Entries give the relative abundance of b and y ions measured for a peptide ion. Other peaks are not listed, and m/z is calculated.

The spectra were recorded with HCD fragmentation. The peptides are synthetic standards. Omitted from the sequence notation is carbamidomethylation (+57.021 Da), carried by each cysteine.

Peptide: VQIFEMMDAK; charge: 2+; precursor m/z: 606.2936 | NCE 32
147.113	60 "y1"
218.150	170 "y2"
228.134	999 "b2"
333.177	140 "y3"
341.218	100 "b3"
436.188	20 "y7(2+)"
464.217	130 "y4"
595.258	210 "y5"
724.300	190 "y6"
871.369	500 "y7"
984.453	649 "y8"
1112.511	30 "y9"

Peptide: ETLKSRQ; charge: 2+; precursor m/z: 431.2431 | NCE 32
147.076	130 "y1"
231.098	130 "b2"
259.656	110 "y4(2+)"
303.178	70 "y2"
316.198	150 "y5(2+)"
358.208	300 "b6(2+)"
366.722	180 "y6(2+)"
390.210	899 "y3"
518.305	999 "y4"
631.389	529 "y5"
715.410	40 "b6"
732.436	60 "y6"

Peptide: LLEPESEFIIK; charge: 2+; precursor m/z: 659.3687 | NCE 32
147.113	120 "y1"
227.175	769 "b2"
260.197	110 "y2"
356.218	100 "b3"
373.281	60 "y3"
481.763	340 "y8(2+)"
520.349	190 "y4"
546.285	10 "y9(2+)"
649.392	50 "y5"
736.424	180 "y6"
798.388	20 "b7"
865.467	100 "y7"
945.456	30 "b8"
962.519	999 "y8"
1091.562	250 "y9"
1204.646	40 "y10"

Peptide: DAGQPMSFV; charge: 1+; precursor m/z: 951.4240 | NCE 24
187.071	20 "b2"
352.187	20 "y3"
372.151	80 "b4"
469.204	20 "b5"
580.280	999 "y5"
600.245	120 "b6"
687.277	150 "b7"
708.339	20 "y6"
765.360	20 "y7"
834.345	200 "b8"

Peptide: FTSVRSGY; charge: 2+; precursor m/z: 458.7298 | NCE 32
182.081	80 "y1"
239.103	20 "y2"
249.123	90 "b2"
482.236	80 "y4"
581.304	120 "y5"
668.336	999 "y6"
735.378	10 "b7"
769.384	440 "y7"

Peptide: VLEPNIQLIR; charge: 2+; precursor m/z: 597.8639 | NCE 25
175.119	60 "y1"
213.160	589 "b2"
288.203	50 "y2"
342.202	230 "b3"
378.740	20 "y6(2+)"
401.287	70 "y3"
427.266	659 "y7(2+)"
491.788	110 "y8(2+)"
529.346	150 "y4"
548.330	20 "y9(2+)"
642.430	30 "y5"
756.473	40 "y6"
853.525	999 "y7"
982.568	330 "y8"
1095.652	20 "y9"

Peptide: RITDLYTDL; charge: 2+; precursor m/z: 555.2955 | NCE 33
132.102	460 "y1"
247.129	450 "y2"
348.177	130 "y3"
432.235	40 "b7(2+)"
486.267	749 "b4"
599.351	999 "b5"
762.414	749 "b6"
863.462	410 "b7"
978.489	589 "b8"